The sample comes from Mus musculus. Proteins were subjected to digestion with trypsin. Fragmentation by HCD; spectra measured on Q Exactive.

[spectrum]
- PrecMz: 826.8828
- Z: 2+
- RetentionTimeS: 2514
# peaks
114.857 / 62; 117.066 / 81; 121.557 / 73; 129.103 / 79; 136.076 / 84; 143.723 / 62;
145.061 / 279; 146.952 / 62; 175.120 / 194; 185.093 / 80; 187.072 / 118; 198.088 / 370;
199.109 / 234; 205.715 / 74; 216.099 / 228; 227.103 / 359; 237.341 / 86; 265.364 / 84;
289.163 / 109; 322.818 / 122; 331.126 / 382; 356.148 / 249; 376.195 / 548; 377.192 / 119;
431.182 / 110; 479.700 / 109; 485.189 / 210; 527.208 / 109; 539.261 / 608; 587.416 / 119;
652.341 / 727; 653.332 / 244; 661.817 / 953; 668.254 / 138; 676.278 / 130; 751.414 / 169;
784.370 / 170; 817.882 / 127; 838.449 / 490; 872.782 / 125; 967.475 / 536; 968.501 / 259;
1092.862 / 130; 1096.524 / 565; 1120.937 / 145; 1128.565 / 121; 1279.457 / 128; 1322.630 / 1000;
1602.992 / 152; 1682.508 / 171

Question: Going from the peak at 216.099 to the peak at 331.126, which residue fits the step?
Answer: The spacing of 115.027 matches aspartate (D), whose residue mass is 115.027.

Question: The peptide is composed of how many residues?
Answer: Residues: 15.

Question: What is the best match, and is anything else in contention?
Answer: GSADPEEESVLYSNR
Match confidence: very high

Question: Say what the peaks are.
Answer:
y11: 1322.63
y11++: 661.82
y5: 652.34
y4: 539.26
y9: 1096.52
y3: 376.20
y7: 838.45
b4: 331.13
b3-H2O: 198.09
internal-PE: 227.10
b2: 145.06
internal-PEE: 356.15
internal-PE-CO: 199.11
b3: 216.10
internal-PEEE: 485.19
y1: 175.12
y6: 751.41
b7-H2O: 668.25
internal-AD: 187.07
y2: 289.16
imm(Y): 136.08
a2: 117.07

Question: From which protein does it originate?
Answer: Mitochondrial import receptor subunit TOM34 (Tomm34, Q9CYG7), residues 43 to 57.